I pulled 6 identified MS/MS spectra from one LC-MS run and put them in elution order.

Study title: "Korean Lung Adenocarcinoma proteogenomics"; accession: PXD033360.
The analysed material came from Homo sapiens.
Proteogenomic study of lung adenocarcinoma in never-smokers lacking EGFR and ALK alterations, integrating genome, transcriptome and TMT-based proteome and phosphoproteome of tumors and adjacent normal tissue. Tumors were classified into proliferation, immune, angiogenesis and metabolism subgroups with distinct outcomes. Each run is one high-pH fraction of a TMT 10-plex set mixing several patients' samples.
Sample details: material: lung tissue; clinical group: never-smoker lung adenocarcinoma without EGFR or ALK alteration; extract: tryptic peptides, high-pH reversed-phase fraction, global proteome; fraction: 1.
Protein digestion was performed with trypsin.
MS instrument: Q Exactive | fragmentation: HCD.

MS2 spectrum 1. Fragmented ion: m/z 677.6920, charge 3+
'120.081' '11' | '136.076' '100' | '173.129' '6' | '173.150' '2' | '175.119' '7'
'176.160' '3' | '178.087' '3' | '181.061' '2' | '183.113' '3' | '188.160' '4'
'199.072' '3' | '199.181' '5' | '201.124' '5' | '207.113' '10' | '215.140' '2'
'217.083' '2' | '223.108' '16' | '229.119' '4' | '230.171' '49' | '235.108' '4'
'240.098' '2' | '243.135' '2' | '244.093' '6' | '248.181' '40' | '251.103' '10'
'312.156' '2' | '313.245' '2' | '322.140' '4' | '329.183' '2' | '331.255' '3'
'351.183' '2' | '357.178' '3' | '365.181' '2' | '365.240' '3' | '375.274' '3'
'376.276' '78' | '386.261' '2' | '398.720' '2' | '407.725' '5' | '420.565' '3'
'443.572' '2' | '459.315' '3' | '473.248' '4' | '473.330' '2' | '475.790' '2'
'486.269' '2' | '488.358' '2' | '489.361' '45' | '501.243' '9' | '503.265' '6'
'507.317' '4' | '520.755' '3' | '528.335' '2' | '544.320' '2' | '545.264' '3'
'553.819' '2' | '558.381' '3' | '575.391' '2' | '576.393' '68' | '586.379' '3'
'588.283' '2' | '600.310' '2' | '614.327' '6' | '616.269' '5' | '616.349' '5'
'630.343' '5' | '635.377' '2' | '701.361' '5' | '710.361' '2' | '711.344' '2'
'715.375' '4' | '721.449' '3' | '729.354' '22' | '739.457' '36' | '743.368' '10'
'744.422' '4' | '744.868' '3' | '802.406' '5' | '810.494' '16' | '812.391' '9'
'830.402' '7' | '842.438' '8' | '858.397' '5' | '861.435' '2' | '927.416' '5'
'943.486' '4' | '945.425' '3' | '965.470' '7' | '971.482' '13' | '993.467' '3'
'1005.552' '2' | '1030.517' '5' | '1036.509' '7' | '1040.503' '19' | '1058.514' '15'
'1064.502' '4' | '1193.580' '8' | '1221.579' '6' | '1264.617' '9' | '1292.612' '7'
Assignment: IDTRNELESYAYSLK[TMT6plex] (firm)
Modified residues: a TMT 6/10/11-plex tag on K15
Monoisotopic mass: 2030.0523 Da
Precursor error: +0.9 ppm
Cleavages seen: 12 of 14
Organism: Homo sapiens
Fragment annotation:
imm Y 136.076
internal DT-H2O 199.072
a2 201.124
internal YA-CO 207.113
internal EL-CO 215.140
internal DT 217.083
internal SY-CO 223.108
b2 229.119
tag ion 230.171
internal YA 235.108
internal EL 243.135
internal NE 244.093
internal SY 251.103
b3-H2O 312.156
internal SYA 322.140
internal NEL 357.178
b6++ 365.181
y1 376.276
b4 486.269
y2 489.361
internal TRNE 501.243
b9-H2O++ 520.755
y3-H2O 558.381
y3 576.393
b5 600.310
a6 701.361
b6-H2O 711.344
y4-H2O 721.449
b6 729.354
y4 739.457
y5 810.494
b7 842.438
a8 943.486
b8 971.482
a9 1030.517
b9-H2O 1040.503
b9 1058.514
a10 1193.580
b10 1221.579
a11 1264.617
b11 1292.612

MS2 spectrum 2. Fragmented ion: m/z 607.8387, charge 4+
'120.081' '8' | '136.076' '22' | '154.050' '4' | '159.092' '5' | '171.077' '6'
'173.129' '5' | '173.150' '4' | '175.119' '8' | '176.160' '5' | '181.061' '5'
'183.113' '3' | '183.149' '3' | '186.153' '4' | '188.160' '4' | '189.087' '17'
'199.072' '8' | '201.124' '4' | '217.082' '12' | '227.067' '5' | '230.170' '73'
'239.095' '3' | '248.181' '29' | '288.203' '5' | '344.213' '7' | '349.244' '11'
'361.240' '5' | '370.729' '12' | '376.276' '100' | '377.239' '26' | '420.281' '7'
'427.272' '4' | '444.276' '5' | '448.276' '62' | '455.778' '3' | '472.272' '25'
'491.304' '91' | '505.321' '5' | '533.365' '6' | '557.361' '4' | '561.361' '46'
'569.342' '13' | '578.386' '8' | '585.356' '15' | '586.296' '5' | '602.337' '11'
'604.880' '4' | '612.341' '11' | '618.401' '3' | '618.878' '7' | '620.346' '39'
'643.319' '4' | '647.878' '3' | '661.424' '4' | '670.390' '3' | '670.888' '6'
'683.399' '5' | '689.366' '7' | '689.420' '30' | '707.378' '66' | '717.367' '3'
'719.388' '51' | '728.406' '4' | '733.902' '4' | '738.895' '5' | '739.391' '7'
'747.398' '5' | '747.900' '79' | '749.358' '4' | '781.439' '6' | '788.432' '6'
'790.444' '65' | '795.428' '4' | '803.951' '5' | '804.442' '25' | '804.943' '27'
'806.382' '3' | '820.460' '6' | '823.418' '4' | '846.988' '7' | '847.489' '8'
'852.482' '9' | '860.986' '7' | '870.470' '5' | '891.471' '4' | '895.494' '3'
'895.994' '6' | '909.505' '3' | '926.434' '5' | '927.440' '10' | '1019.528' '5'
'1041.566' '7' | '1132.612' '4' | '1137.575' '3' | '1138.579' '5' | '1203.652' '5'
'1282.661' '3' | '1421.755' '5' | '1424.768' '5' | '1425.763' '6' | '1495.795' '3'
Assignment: [TMT6plex]-FAIQYGTGRVDGILSEDK[TMT6plex] at M+1 (firm)
Modified residues: a TMT 6/10/11-plex tag on the N-terminus and a TMT 6/10/11-plex tag on K18
Monoisotopic mass: 2426.3211 Da
Cleavages seen: 14 of 17
Organism: Homo sapiens
Fragment annotation:
imm F 120.081
imm Y 136.076
internal LS-CO 173.129
internal LS-H2O 183.113
internal SE-CO 189.087
internal SE-H2O 199.072
internal LS 201.124
internal SE 217.082
tag ion 230.170
a1 349.244
y1 376.276
b1 377.239
a2 420.281
b2 448.276
y2 491.304
a3 533.365
b3 561.361
y3-H2O 602.337
b9++ 612.341
y3 620.346
a4 661.424
y4-H2O 689.366
b4 689.420
y4 707.378
b11++ 719.388
b12-H2O++ 738.895
b12-NH3++ 739.391
b12++ 747.900
y13++ 788.432
b13++ 804.442
b13++ iso1 804.943
y5 820.460
b5 852.482
b14++ 860.986
b15-H2O++ 895.494
b15-NH3++ 895.994
b6 909.505

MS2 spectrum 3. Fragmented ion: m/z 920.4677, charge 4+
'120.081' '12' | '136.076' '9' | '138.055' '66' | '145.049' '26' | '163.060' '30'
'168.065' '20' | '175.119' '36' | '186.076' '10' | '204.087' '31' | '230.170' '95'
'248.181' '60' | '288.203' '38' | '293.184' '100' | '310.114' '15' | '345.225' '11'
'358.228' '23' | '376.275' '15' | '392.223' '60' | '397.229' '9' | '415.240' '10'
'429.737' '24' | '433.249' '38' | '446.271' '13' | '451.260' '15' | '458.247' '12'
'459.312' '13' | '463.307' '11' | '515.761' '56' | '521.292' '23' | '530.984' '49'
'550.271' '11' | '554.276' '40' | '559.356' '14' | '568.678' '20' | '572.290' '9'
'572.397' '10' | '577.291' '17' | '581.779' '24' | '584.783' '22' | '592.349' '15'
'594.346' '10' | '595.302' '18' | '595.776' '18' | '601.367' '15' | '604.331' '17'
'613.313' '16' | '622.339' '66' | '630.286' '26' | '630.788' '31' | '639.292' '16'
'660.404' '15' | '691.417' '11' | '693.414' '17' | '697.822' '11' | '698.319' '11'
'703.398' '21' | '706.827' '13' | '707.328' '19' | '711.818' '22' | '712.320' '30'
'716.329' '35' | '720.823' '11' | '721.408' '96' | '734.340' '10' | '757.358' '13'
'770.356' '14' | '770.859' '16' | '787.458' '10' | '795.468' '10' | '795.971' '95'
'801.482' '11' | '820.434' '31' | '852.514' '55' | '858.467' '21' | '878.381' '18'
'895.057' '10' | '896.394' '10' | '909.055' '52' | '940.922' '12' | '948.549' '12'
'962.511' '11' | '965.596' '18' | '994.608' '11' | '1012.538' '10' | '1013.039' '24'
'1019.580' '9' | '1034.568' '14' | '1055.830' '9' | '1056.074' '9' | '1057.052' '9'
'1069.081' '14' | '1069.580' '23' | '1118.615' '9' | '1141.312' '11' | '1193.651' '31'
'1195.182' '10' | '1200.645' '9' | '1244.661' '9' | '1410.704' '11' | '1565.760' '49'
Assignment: [TMT6plex]-QYTVHGDC[Carbamidomethyl]SYVLTK[TMT6plex]PC[Carbamidomethyl]DSSAFTVLAELR at M+3 (firm)
Modified residues: a TMT 6/10/11-plex tag on the N-terminus, carbamidomethylation on C8, a TMT 6/10/11-plex tag on K14 and carbamidomethylation on C16
Monoisotopic mass: 3674.8478 Da
Cleavages seen: 20 of 27
Organism: Homo sapiens
Fragment annotation:
imm F 120.081
imm Y 136.076
y1 175.119
tag ion 230.170
y2 288.203
internal HGD 310.114
b1 358.228
b5++ 429.737
b6++ 458.247
b7++ 515.761
b2 521.292
internal LTK[TMT6plex] 572.397
a3 594.346
b8++ 595.776
y5 601.367
b3-H2O 604.331
b3 622.339
b9-H2O++ 630.286
b9-H2O++ iso1 630.788
b9++ 639.292
a4 693.414
b4-H2O 703.398
b10-H2O++ 711.818
b10-H2O++ iso1 712.320
b10++ 720.823
b4 721.408
b11++ 770.356
b11++ iso1 770.859
y7 801.482
b5 858.467
y8 948.549
y16++ 1012.538
y16++ iso1 1013.039
y9 1019.580
y17++ 1069.081
y17++ iso1 1069.580
y18++ 1118.615
y11 1193.651
y14 1565.760

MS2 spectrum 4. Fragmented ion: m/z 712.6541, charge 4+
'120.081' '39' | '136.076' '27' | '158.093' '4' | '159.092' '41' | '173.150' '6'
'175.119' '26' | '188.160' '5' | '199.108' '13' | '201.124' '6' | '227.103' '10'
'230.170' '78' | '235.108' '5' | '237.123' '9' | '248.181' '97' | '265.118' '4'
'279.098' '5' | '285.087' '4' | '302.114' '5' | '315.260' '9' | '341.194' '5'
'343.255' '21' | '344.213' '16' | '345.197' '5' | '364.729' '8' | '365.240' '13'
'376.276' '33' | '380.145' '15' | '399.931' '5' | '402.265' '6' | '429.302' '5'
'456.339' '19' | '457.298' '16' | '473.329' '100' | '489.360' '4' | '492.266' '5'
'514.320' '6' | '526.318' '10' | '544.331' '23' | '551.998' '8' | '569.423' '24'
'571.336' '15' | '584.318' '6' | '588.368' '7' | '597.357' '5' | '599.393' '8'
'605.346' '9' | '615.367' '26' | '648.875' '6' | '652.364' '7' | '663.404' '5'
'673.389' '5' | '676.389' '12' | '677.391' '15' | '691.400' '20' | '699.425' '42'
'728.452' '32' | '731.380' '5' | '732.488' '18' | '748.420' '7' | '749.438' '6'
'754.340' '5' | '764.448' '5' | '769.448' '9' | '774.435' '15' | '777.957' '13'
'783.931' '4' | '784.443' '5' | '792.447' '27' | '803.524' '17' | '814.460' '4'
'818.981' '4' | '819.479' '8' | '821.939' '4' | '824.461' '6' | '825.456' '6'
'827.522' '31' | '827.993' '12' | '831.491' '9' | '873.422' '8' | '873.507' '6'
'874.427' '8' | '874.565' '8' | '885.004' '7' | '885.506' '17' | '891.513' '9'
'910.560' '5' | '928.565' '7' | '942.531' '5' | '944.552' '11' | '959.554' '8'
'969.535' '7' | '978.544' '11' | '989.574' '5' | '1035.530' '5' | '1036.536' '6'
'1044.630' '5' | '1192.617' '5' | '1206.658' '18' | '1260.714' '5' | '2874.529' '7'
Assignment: [TMT6plex]-NISFTVWDVGGQDK[TMT6plex]IRPLWR at M+2 (firm)
Modified residues: a TMT 6/10/11-plex tag on the N-terminus and a TMT 6/10/11-plex tag on K14
Monoisotopic mass: 2844.5805 Da
Cleavages seen: 12 of 19
Fragment annotation:
imm F 120.081
y1-NH3 158.093
imm W 159.092
y1 175.119
tag ion 230.170
b1 344.213
y7+++ 399.931
a2 429.302
b2 457.298
b3-H2O 526.318
b3 544.331
y12+++ 551.998
y4 571.336
y7++ 599.393
y14+++ 652.364
a4 663.404
b4-H2O 673.389
b4 691.400
a5 764.448
y11-NH3++ 769.448
b5-H2O 774.435
y11++ 777.957
b5 792.447
y12-NH3++ 818.981
y12-NH3++ iso1 819.479
b6-H2O 873.507
y13++ 885.004
y13++ iso1 885.506
b6 891.513
y14-NH3++ 969.535
b8 1192.617

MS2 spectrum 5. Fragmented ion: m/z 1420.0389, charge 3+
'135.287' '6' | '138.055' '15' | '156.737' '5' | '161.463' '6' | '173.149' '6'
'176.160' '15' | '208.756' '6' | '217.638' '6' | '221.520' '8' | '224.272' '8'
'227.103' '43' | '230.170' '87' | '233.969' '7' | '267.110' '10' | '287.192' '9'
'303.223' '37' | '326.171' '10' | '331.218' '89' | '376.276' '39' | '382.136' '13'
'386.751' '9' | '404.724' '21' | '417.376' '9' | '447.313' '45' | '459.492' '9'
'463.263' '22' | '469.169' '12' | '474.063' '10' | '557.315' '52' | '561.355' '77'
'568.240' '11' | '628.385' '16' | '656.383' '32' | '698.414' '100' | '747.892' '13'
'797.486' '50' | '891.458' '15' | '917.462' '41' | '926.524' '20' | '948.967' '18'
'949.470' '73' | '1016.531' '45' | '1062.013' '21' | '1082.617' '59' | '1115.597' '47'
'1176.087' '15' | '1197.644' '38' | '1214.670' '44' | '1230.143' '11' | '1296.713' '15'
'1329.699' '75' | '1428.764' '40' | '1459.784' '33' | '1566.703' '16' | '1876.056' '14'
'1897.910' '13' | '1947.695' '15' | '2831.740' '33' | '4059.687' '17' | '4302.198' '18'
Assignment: [TMT6plex]-TPEVTC[Carbamidomethyl]VVVDVSHEDPEVQFNWYVDGVEVHNAK[TMT6plex] at M+2 (good); [TMT6plex]-TPEVTC[Carbamidomethyl]VVVDVSHEDPEVQ[Deamidated]FNWYVDGVEVHNAK[TMT6plex] at M+1 (speculative)
Modified residues: a TMT 6/10/11-plex tag on the N-terminus, carbamidomethylation on C6 and a TMT 6/10/11-plex tag on K33
Monoisotopic mass: 4255.0938 Da
Cleavages seen: 22 of 32
Organism: Homo sapiens
Fragment annotation, assuming the first:
internal PE 227.103
tag ion 230.170
internal HE 267.110
a1 303.223
internal PEV 326.171
b1 331.218
y1 376.276
internal HED 382.136
y2 447.313
internal SHED 469.169
b3 557.315
y3 561.355
a4 628.385
b4 656.383
y4 698.414
y5 797.486
b14++ 891.458
b6 917.462
y6 926.524
b15++ 948.967
b15++ iso1 949.470
b7 1016.531
b17++ 1062.013
y8 1082.617
b8 1115.597
y9 1197.644
b9 1214.670
y10 1296.713
b10 1329.699
b11 1428.764
y11 1459.784

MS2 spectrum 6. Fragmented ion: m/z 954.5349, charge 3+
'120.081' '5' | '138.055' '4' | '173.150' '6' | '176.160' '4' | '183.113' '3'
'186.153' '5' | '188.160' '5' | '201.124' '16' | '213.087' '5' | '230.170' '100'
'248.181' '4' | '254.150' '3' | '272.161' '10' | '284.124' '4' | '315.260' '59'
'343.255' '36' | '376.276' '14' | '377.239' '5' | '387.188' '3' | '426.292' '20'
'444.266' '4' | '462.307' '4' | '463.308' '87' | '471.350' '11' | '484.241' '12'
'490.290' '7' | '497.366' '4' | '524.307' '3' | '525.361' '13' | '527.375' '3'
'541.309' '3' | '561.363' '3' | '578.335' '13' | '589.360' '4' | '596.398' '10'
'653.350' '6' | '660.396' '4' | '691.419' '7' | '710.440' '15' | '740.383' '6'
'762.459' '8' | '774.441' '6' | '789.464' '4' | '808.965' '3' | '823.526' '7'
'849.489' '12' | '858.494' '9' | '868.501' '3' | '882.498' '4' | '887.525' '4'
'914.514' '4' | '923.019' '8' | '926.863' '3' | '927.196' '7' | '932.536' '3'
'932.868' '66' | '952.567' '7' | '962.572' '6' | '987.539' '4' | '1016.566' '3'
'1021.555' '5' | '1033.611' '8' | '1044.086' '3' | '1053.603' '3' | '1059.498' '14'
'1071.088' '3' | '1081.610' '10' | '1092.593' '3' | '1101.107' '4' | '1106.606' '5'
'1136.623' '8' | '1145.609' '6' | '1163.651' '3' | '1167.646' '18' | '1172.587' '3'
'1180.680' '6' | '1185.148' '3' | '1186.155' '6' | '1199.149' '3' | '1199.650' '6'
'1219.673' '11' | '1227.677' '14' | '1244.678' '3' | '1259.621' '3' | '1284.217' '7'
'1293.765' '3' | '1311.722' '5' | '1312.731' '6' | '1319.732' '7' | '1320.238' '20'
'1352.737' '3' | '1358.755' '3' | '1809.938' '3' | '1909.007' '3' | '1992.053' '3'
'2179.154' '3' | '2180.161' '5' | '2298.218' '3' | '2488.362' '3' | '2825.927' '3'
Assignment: [TMT6plex]-IM[Oxidation]VANIEEVLQRGEALSALDSK[TMT6plex] at M+1 (firm)
Modified residues: a TMT 6/10/11-plex tag on the N-terminus, oxidation on M2 and a TMT 6/10/11-plex tag on K22
Monoisotopic mass: 2859.5781 Da
Cleavages seen: 18 of 21
Organism: Homo sapiens
Fragment annotation:
tag ion 230.170
internal ALS-H2O 254.150
internal ALS 272.161
a1 315.260
b1 343.255
y1 376.276
internal SALD 387.188
b2-CH4SO 426.292
y2 463.308
b2 490.290
b3-CH4SO 525.361
a3 561.363
y3 578.335
b3 589.360
b4-CH4SO 596.398
b4 660.396
y4 691.419
b5-CH4SO 710.440
y5 762.459
b5 774.441
y13++ 808.965
b6-CH4SO 823.526
y6 849.489
y14++ 858.494
b6 887.525
y15++ 923.019
precursor-CH4SO+++ 932.868
b7-CH4SO 952.567
y7 962.572
y16++ 987.539
b7 1016.566
y8 1033.611
y17++ 1044.086
b8-CH4SO 1081.610
y18-NH3++ 1092.593
y18++ 1101.107
y19++ 1136.623
b8 1145.609
b9-CH4SO 1180.680
y20++ 1186.155
b20++ 1199.650
y10 1219.673
b9 1244.678
b10-CH4SO 1293.765
y11-NH3 1358.755